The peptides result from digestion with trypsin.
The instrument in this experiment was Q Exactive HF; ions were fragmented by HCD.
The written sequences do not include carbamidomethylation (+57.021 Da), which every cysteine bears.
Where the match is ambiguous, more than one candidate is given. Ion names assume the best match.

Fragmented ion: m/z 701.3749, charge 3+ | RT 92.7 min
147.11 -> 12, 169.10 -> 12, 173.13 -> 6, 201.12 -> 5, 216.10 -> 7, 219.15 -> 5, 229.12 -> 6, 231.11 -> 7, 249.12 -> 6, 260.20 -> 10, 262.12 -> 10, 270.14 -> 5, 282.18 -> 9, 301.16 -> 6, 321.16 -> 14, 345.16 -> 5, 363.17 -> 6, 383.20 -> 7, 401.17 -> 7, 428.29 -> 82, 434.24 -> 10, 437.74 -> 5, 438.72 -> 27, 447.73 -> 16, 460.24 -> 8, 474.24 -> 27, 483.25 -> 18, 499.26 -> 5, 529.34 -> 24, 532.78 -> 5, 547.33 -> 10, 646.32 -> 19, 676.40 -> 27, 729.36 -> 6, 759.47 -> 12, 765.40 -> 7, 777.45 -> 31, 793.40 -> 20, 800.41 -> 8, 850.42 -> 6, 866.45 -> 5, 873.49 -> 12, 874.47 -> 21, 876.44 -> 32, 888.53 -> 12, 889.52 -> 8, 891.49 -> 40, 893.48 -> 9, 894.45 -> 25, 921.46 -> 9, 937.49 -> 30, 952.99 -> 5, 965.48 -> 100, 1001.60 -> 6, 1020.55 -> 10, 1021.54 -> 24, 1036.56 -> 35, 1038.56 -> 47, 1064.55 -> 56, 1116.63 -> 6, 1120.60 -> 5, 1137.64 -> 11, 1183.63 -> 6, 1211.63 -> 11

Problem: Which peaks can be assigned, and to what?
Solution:
mz,ion
147.11,y1
169.10,internal-PA
216.10,internal-NT
231.11,internal-TF-H2O
249.12,internal-TF
260.20,y2
262.12,internal-FN
270.14,internal-TPA
282.18,internal-PAI
301.16,b3
345.16,internal-FNT-H2O
363.17,internal-FNT
428.29,y4
437.74,y8-NH3++
438.72,b8-H2O++
447.73,b8++
474.24,b9-H2O++
483.25,b9++
499.26,b5
529.34,y5
532.78,b10++
676.40,y6
765.40,a7
777.45,y7
793.40,b7
866.45,a8
873.49,y8-H2O
874.47,y8-NH3
876.44,b8-H2O
891.49,y8
894.45,b8
937.49,a9
965.48,b9
1020.55,y9-H2O
1021.54,y9-NH3
1036.56,a10
1038.56,y9
1064.55,b10
1120.60,y10-NH3
1137.64,y10
1183.63,a11
1211.63,b11

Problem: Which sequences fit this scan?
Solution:
1. SGRPTFFTAVFNTFTPAIK | 99%

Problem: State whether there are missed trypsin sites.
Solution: It has none.

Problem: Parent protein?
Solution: Rho guanine nucleotide exchange factor 10 (ARHGEF10, O15013), residues 822 to 840.

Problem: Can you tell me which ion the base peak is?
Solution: That's b9 at m/z 965.48, in other words the first 9 residues (SGRPTFFTA), charge 1+.

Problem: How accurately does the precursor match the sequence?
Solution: Compared with the calculated m/z (701.3738), the error amounts to +1.5 ppm.